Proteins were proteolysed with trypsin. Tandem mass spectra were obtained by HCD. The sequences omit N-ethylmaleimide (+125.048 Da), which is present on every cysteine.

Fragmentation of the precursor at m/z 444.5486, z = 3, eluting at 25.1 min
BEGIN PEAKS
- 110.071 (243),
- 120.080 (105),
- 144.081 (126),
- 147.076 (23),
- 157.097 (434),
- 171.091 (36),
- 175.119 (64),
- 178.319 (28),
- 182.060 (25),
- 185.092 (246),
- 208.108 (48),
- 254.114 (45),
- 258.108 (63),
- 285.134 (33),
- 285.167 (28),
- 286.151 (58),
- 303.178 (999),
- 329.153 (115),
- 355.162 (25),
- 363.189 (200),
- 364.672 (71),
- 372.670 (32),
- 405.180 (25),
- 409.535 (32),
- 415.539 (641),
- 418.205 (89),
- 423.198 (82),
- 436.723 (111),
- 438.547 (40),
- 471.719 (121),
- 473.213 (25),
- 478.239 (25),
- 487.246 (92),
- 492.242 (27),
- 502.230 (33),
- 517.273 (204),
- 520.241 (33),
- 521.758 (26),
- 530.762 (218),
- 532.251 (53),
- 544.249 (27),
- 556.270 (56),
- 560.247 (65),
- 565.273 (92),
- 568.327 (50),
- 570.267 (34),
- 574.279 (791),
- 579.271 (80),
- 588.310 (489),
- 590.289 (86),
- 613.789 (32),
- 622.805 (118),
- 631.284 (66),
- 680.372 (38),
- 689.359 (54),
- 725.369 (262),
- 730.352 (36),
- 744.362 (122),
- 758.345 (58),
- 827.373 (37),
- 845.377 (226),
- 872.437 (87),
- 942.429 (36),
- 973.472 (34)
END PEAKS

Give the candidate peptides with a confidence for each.
- SPSSTFHAVDQR, 99%

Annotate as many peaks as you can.
110.071: Imm-H
120.080: Imm-F
157.097: a2
175.119: y1
185.092: b2
254.114: b3-18
285.134: int. FH
285.167: y2-18
286.151: y2-17
303.178: y2
363.189: y6^2
372.670: b7^2
415.539: y11^3
418.205: y3
423.198: int. HAVD
436.723: y7^2
438.547: precursor-18^3
473.213: int. STFH
478.239: y8-18^2
487.246: y8^2
517.273: y4
520.241: int. PSSTF
521.758: y9-18^2
530.762: y9^2
565.273: y10-18^2
574.279: y10^2
579.271: b11^2
588.310: y5
622.805: y11^2
725.369: y6
872.437: y7